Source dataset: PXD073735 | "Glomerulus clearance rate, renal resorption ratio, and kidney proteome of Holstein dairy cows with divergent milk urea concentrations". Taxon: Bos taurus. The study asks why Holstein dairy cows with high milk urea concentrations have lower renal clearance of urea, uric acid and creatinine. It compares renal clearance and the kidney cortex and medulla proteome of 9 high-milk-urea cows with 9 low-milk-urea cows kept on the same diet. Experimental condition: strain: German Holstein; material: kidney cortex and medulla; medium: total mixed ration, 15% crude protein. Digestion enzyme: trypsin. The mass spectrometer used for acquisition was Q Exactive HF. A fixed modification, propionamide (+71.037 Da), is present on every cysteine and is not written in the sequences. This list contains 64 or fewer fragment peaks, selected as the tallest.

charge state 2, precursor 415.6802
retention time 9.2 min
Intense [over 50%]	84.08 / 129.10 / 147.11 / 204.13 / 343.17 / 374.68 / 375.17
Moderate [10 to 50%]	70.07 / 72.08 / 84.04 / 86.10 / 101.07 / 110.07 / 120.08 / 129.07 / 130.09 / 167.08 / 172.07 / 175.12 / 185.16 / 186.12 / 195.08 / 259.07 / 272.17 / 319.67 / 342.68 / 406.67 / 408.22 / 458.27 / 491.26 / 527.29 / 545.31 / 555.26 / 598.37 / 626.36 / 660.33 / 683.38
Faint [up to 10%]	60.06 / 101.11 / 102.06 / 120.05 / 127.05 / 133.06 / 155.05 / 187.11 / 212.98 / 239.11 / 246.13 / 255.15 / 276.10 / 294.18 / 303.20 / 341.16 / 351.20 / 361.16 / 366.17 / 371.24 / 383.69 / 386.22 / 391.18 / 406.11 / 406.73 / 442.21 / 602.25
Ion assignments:
- y1, 147.11
- y2, 294.18
- y3, 351.20
- y4, 408.22
- y5, 555.26
- b2, 276.10
- y1-18, 129.10
- y1-17, 130.09
- y5-64, 491.26
- b2-17, 259.07
- b3-17, 406.11
- a1, 101.07
- precursor-18^2, 406.67
- imm(Q-17), 84.04
- imm(K-17), 84.08
- imm(K), 101.11
- imm(F), 120.08
Interpretation: QM[Oxidation]M[Oxidation]GGFK
Posterior probability: 0.99
Precursor error: -0.5 ppm
Matched intensity: 38%
Likely co-fragmented peptide: GNDSSVPR, charge 2, m/z 416.20; its peaks: b2 172.07, y1 175.12, y2 272.17, y3 371.24, y4 458.27, y5 545.31, y6 660.33